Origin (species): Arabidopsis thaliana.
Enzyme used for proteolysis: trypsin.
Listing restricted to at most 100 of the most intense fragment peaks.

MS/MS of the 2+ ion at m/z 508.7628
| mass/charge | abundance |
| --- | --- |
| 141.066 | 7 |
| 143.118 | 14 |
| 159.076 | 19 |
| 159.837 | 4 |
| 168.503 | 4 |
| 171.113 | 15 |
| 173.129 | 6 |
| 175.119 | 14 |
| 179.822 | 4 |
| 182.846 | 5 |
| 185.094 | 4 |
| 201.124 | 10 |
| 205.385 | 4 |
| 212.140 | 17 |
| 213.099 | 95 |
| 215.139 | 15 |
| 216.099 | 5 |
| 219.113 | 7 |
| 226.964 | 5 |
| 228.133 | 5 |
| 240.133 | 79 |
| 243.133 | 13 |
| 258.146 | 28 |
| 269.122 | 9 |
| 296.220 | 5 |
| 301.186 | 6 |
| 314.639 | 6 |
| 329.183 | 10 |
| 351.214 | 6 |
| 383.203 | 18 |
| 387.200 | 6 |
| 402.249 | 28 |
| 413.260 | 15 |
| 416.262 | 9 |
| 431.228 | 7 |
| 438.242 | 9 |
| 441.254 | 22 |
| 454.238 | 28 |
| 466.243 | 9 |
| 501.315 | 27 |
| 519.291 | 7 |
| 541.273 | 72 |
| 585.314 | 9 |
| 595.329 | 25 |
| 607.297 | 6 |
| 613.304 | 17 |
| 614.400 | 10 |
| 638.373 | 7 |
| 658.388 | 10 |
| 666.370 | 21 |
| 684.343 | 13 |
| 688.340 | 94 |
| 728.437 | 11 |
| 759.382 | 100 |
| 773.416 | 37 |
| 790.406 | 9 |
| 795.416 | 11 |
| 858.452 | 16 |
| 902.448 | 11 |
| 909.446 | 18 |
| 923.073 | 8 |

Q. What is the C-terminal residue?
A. The residue is glycine (G).

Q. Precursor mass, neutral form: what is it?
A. The expression (m/z − 1.00728) × 2 evaluates to 1015.511 Da.

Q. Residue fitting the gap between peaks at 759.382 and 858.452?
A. Peak-to-peak difference 99.070; matches valine (V), residue mass 99.068.

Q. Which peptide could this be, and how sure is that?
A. GTVAFSAGLHG 99%

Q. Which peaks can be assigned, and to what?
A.
  141.066 b2-H2O
  143.118 int VA-CO
  159.076 b2
  171.113 int VA
  173.129 int TV-CO
  201.124 int TV
  213.099 y2
  216.099 int SAG
  219.113 int AF
  240.133 b3-H2O
  258.146 b3
  301.186 a4
  329.183 b4
  383.203 y4
  454.238 y5
  541.273 y6
  688.340 y7
  759.382 y8
  858.452 y9